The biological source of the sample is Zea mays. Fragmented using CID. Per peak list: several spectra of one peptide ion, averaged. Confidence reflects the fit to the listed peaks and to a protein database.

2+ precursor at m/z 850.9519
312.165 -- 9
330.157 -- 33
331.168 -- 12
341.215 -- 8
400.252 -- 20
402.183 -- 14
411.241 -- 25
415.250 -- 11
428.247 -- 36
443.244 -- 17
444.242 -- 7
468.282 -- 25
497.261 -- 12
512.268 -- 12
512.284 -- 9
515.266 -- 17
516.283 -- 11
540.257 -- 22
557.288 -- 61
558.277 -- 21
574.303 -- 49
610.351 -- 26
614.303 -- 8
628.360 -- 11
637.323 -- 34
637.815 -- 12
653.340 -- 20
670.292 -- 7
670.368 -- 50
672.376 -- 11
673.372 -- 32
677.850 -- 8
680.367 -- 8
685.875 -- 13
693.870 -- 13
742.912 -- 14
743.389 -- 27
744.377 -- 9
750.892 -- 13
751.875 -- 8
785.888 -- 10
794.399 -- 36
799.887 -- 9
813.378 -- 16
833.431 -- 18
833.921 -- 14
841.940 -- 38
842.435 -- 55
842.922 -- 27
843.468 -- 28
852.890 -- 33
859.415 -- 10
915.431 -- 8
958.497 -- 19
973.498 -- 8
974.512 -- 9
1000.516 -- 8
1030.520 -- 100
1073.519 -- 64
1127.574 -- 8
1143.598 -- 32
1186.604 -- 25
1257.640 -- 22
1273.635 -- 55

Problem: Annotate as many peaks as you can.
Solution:
411.241 → y3 +VHR
574.303 → y4 +Y
673.372 → y5 +V
843.468 → y7 +GL
958.497 → y8 +D
1073.519 → y9 +D
1186.604 → y10 +L
1273.635 → y11 +S
637.323 → y11^2
693.870 → y12^2 +I
750.892 → y13^2 +N
794.399 → y14^2 +S
428.247 → b4
515.266 → b5 +S
628.360 → b6 +L
743.389 → b7 +D
915.431 → b9 +DG
1127.574 → b11 +LV
785.888 → y14-17^2
497.261 → b5-18
610.351 → b6-18
400.252 → a4
841.940 → precursor-18^2
842.435 → precursor-17^2
637.815 → y11^2+i
842.922 → precursor-17^2+i

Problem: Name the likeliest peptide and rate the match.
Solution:
1) LSNISLDDGLVYVHR, very strong

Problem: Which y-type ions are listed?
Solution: y3, y4, y5, y7, y8, y9, y10, y11, y12, y13 and y14.

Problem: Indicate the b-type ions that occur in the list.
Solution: b4, b5, b6, b7, b9 and b11.

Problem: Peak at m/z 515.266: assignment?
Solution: Peak at m/z 515.266, assigned b5: the first 5 residues (LSNIS), charge 1+.